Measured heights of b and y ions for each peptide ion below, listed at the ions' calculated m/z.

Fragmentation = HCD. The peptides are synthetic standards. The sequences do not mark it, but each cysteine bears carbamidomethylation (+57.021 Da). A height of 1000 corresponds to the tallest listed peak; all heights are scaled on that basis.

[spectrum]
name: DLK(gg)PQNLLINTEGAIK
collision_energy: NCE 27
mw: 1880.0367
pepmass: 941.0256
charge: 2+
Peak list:
mass=147.113;height=20 (y1)
mass=229.118;height=20 (b2)
mass=260.197;height=20 (y2)
mass=388.255;height=30 (y4)
mass=471.256;height=770 (b3)
mass=618.346;height=30 (y6)
mass=696.367;height=20 (b5)
mass=705.901;height=190 (y13^2+)
mass=732.389;height=100 (y7)
mass=826.970;height=220 (y14^2+)
mass=845.473;height=80 (y8)
mass=883.512;height=20 (y15^2+)
mass=923.495;height=50 (b7)
mass=958.557;height=110 (y9)
mass=1036.579;height=20 (b8)
mass=1071.641;height=50 (y10)
mass=1149.663;height=50 (b9)
mass=1185.684;height=80 (y11)
mass=1364.753;height=10 (b11)
mass=1410.795;height=1000 (y13)

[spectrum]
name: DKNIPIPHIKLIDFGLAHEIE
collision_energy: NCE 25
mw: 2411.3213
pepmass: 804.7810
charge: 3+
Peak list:
mass=148.060;height=125 (y1)
mass=244.129;height=200 (b2)
mass=261.145;height=50 (y2)
mass=358.172;height=125 (b3)
mass=458.256;height=25 (b8^2+)
mass=471.256;height=375 (b4)
mass=527.246;height=75 (y4)
mass=578.846;height=75 (b10^2+)
mass=598.283;height=25 (y5)
mass=635.388;height=75 (b11^2+)
mass=681.393;height=75 (b6)
mass=691.930;height=100 (b12^2+)
mass=692.877;height=25 (y12^2+)
mass=749.443;height=175 (b13^2+)
mass=768.389;height=75 (y7)
mass=822.977;height=50 (b14^2+)
mass=866.475;height=275 (y15^2+)
mass=915.457;height=125 (y8)
mass=943.549;height=50 (b17^2+)
mass=971.543;height=1000 (y17^2+)
mass=1012.078;height=75 (b18^2+)
mass=1028.085;height=125 (y18^2+)
mass=1028.589;height=125 (b9)
mass=1030.484;height=75 (y9)
mass=1076.599;height=75 (b19^2+)
mass=1085.107;height=225 (y19^2+)
mass=1143.568;height=25 (y10)
mass=1256.652;height=25 (y11)

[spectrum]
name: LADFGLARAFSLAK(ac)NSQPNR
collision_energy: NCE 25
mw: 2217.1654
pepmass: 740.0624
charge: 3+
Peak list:
mass=175.119;height=70 (y1)
mass=185.128;height=330 (b2)
mass=289.162;height=30 (y2)
mass=300.155;height=370 (b3)
mass=301.156;height=40 (y5^2+)
mass=358.178;height=20 (y6^2+)
mass=386.215;height=1000 (y3)
mass=422.737;height=20 (b8^2+)
mass=443.230;height=190 (y7^2+)
mass=447.224;height=70 (b4)
mass=458.256;height=50 (b9^2+)
mass=478.749;height=90 (y8^2+)
mass=504.245;height=70 (b5)
mass=514.273;height=200 (y4)
mass=531.790;height=60 (b10^2+)
mass=535.291;height=70 (y9^2+)
mass=575.306;height=160 (b11^2+)
mass=578.807;height=40 (y10^2+)
mass=601.305;height=350 (y5)
mass=617.329;height=80 (b6)
mass=631.848;height=80 (b12^2+)
mass=652.341;height=10 (y11^2+)
mass=667.367;height=60 (b13^2+)
mass=688.366;height=30 (b7)
mass=715.348;height=730 (y6)
mass=752.420;height=170 (b14^2+)
mass=765.910;height=100 (y13^2+)
mass=801.429;height=310 (y14^2+)
mass=809.441;height=120 (b15^2+)
mass=844.468;height=80 (b8)
mass=852.957;height=160 (b16^2+)
mass=857.971;height=190 (y15^2+)
mass=885.454;height=440 (y7)
mass=886.482;height=950 (y16^2+)
mass=915.505;height=100 (b9)
mass=916.986;height=110 (b17^2+)
mass=956.491;height=320 (y8)
mass=960.016;height=440 (y17^2+)
mass=1017.529;height=980 (y18^2+)
mass=1022.534;height=20 (b19^2+)
mass=1053.048;height=330 (y19^2+)
mass=1062.573;height=160 (b10)
mass=1069.575;height=50 (y9)
mass=1149.605;height=200 (b11)
mass=1156.607;height=110 (y10)
mass=1262.689;height=170 (b12)
mass=1333.726;height=200 (b13)
mass=1503.832;height=50 (b14)

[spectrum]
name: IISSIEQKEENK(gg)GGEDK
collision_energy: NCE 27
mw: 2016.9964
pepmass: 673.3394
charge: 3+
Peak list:
mass=227.175;height=110 (b2)
mass=262.140;height=20 (y2)
mass=314.207;height=20 (b3)
mass=505.225;height=20 (y5)
mass=624.297;height=10 (y10^2+)
mass=688.326;height=20 (y11^2+)
mass=752.847;height=70 (y12^2+)
mass=809.389;height=50 (y13^2+)
mass=852.905;height=90 (y14^2+)
mass=861.406;height=20 (y7)
mass=896.421;height=1000 (y15^2+)
mass=952.963;height=120 (y16^2+)
mass=990.449;height=20 (y8)
mass=1119.491;height=20 (y9)
mass=1247.586;height=10 (y10)

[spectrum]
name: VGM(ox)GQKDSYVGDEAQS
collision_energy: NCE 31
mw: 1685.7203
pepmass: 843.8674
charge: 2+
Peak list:
mass=106.050;height=42 (y1)
mass=157.097;height=62 (b2)
mass=234.108;height=1000 (y2)
mass=304.133;height=94 (b3)
mass=305.146;height=271 (y3)
mass=489.213;height=281 (b5)
mass=491.719;height=125 (b9^2+)
mass=606.237;height=146 (y6)
mass=617.308;height=156 (b6)
mass=627.277;height=469 (b12^2+)
mass=691.798;height=427 (b13^2+)
mass=692.305;height=250 (y13^2+)
mass=705.305;height=198 (y7)
mass=727.317;height=94 (b14^2+)
mass=732.334;height=198 (b7)
mass=819.367;height=167 (b8)
mass=982.430;height=740 (b9)
mass=1081.498;height=698 (b10)
mass=1138.520;height=156 (b11)
mass=1253.547;height=229 (b12)
mass=1382.589;height=167 (b13)
mass=1383.602;height=135 (y13)
mass=1453.626;height=250 (b14)